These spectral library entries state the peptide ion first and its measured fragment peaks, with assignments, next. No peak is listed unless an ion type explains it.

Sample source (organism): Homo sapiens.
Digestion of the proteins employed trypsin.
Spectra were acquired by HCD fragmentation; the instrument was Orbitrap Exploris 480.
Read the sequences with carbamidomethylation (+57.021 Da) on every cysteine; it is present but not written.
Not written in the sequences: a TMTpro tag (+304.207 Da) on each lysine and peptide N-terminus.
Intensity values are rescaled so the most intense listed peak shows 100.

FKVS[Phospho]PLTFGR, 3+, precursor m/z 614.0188
120.081 | 17 (immonium F)
175.119 | 29 (y1)
305.215 | 22 (intact tag)
379.208 | 13 (y3)
442.797 | 13 (b2++)
452.284 | 20 (b1)
480.257 | 17 (y4)
526.840 | 38 (b4-H3PO4++)
581.358 | 37 (precursor-H3PO4+++)
581.692 | 67 (precursor-H3PO4+++ 13C)
690.394 | 100 (y6)
759.412 | 16 (y7-H3PO4)
Posterior probability: 0.99

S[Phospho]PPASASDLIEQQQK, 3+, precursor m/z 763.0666
305.214 | 18 (intact tag)
451.320 | 100 (y1)
472.213 | 13 (b1)
562.352 | 24 (y2-NH3)
579.379 | 50 (y2)
639.379 | 20 (b4-H3PO4)
690.412 | 18 (y3-NH3)
707.437 | 24 (y3)
737.356 | 29 (b4)
806.373 | 11 (b5-H2O)
818.472 | 13 (y4-NH3)
835.499 | 12 (y4)
964.540 | 16 (y5)
999.507 | 27 (b8-H3PO4)
1097.484 | 33 (b8)
1098.487 | 33 (b8 13C)
1112.589 | 12 (b9-H3PO4)
1113.596 | 16 (b9-H3PO4 13C)
Posterior probability: 0.99

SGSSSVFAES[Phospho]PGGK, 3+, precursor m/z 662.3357
120.081 | 72 (immonium F)
191.118 | 7 (internal FA-CO)
219.113 | 7 (internal FA)
305.214 | 12 (intact tag)
331.712 | 33 (y4++)
366.222 | 29 (y5-H3PO4++)
392.246 | 6 (b1)
451.320 | 30 (y1)
508.342 | 58 (y2)
536.300 | 14 (b3)
565.363 | 100 (y3)
605.320 | 11 (b4-H2O)
623.332 | 19 (b4)
682.370 | 13 (a5)
692.353 | 56 (b5-H2O)
710.364 | 94 (b5)
731.436 | 17 (y5-H3PO4)
781.436 | 26 (a6)
791.421 | 23 (b6-H2O)
809.432 | 87 (b6)
860.480 | 19 (y6-H3PO4)
928.504 | 7 (a7)
931.518 | 10 (y7-H3PO4)
956.501 | 35 (b7)
1027.538 | 14 (b8)
1078.583 | 7 (y8-H3PO4)
1225.601 | 9 (b10-H3PO4)
Posterior probability: 0.99